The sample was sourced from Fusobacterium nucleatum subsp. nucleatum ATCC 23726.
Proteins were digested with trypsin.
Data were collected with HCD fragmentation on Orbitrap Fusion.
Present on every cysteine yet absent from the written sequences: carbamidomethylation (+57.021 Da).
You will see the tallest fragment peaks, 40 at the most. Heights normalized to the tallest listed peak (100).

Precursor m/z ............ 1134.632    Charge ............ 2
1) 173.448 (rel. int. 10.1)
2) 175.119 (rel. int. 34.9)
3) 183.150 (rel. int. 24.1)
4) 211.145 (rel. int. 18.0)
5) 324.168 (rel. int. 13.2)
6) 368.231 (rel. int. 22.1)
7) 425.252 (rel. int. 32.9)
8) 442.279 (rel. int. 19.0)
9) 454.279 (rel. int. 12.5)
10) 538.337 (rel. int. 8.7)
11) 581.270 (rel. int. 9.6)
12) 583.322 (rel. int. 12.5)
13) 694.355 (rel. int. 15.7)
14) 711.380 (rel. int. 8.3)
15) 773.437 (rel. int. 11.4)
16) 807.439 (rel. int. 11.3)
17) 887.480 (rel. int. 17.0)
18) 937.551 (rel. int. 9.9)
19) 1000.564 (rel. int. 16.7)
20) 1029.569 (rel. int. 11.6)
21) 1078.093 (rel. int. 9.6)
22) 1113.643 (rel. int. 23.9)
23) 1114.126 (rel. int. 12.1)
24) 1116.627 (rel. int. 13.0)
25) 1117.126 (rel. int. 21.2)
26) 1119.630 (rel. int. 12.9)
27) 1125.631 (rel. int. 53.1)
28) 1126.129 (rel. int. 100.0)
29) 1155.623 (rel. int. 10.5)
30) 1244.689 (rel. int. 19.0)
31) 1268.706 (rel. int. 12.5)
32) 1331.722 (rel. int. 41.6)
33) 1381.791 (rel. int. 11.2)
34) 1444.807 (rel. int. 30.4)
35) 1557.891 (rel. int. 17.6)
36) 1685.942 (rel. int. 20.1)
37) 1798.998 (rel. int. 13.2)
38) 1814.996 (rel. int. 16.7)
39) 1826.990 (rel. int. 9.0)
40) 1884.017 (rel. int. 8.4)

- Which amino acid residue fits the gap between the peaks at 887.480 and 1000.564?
  The residue mass of leucine or isoleucine (L/I) is 113.084, which matches the gap of 113.084.

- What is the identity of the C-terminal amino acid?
  Arginine (R)

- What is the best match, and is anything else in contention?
  LPSREQLLSMLLNSMLGPIR - 99%

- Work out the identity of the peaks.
  175.12 = y1 | 183.15 = a2 | 211.15 = b2 | 368.23 = y3-NH3 | 425.25 = y4-NH3 | 442.28 = y4 | 454.28 = b4 | 538.34 = y5-NH3 | 583.32 = b5 | 694.36 = b6-NH3 | 711.38 = b6 | 773.44 = y7 | 807.44 = b7-NH3 | 887.48 = y8 | 937.55 = b8 | 1000.56 = y9 | 1029.57 = y18++ | 1078.09 = y19++ | 1113.64 = y10 | 1125.63 = precursor-H2O++ | 1126.13 = precursor-NH3++ | 1155.62 = b10 | 1244.69 = y11 | 1268.71 = b11 | 1331.72 = y12 | 1381.79 = b12 | 1444.81 = y13 | 1557.89 = y14 | 1685.94 = y15 | 1799.00 = a16 | 1815.00 = y16 | 1826.99 = b16 | 1884.02 = b17